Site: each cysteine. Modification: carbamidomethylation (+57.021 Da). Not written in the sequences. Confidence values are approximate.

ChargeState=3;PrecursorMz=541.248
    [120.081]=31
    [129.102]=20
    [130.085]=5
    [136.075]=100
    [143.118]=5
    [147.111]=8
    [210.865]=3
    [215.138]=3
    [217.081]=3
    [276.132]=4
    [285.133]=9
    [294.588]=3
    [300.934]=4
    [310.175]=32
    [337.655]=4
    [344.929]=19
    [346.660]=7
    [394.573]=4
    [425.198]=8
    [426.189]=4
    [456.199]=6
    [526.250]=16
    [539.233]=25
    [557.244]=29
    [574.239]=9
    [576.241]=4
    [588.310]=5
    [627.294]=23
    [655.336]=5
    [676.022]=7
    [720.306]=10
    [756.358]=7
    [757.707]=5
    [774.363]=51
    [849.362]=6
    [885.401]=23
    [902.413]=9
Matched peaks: 147.111 (y1 +K), 310.175 (y2 +Y), 425.198 (y3 +D), 526.250 (y4 +T), 627.294 (y5 +T), 774.363 (y6 +F), 902.413 (y7 +Q), 285.133 (b2 +FH), 456.199 (b4 +GN), 557.244 (b5 +T), 720.306 (b6 +Y), 129.102 (y1-H2O), 130.085 (y1-NH3), 756.358 (y6-H2O), 885.401 (y7-NH3), 539.233 (b5-H2O), 217.081 (int(TD)), 276.132 (int(QF)), 120.081 (immonium F), 136.075 (immonium Y)
Putative IDs: {"FHGNTYQFTTDYK": 0.99}
PTMs: none
Intensity explained: 81%
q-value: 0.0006
Measured neutral mass: 1620.722 Da
Residues whose order the peaks leave open: F1-H2, G3-N4

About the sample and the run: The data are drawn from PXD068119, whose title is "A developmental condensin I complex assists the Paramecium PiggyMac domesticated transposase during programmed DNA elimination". The specimen is from Paramecium tetraurelia. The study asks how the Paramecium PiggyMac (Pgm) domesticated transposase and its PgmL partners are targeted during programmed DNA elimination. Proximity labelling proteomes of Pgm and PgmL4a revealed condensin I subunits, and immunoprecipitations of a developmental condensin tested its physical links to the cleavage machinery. The peptides come from proteins digested with trypsin. Instrument | timsTOF Pro 2.